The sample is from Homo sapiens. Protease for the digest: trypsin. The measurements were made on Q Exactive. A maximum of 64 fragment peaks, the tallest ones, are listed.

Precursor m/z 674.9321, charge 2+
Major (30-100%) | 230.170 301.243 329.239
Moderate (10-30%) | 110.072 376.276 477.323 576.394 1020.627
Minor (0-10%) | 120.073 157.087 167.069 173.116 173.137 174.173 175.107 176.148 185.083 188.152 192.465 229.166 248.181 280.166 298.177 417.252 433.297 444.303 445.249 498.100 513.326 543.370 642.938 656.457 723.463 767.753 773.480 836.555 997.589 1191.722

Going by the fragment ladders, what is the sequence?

A precursor at m/z 674.9321 with charge 2+ means a neutral mass of 1347.850 Da.

Starting from water plus a proton (19.018), the y series reads from the C-terminus:
y1 376.276: +357.258 = K(+229.16)
y2 477.323: +101.047 = T
y3 576.394: +99.071 = V
y4 723.463: +147.069 = F
y5 836.555: +113.092 = L/I
y7 1020.627: +184.072 = possibly P + S
What is left from the last y ion to MH+: 328.23 = V with the terminal +229.16

b series from the N-terminal end, starting value H+ (1.007):
b1 329.239: +328.232 = V with the terminal +229.16
b3 513.326: +184.087 = possibly P + S
b5 773.480: +260.154 = possibly F + L/I
Remaining mass between the last b ion and MH+ - H2O: 557.37 = a gap, not read here

Putting the steps together: [TMT6plex]-V[gap 184.087]LFVTK[TMT6plex]. This is not a full sequence. L is written for L/I.

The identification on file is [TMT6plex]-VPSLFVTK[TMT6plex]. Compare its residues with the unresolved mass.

184.087: PS, 184.085 by calculation
Whole peptide: calculated 1347.853 Da, measured 1347.850.

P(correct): 0.99
Peak annotations:
y1+	376.276
y2+	477.323
y3+	576.394
y4+	723.463
y5+	836.555
y7+	1020.627
b1+	329.239
b3+	513.326
b5+	773.480
a1+	301.243
internal PSL-H2O	280.166
internal PSL	298.177
internal PSLF	445.249
whole tag	230.170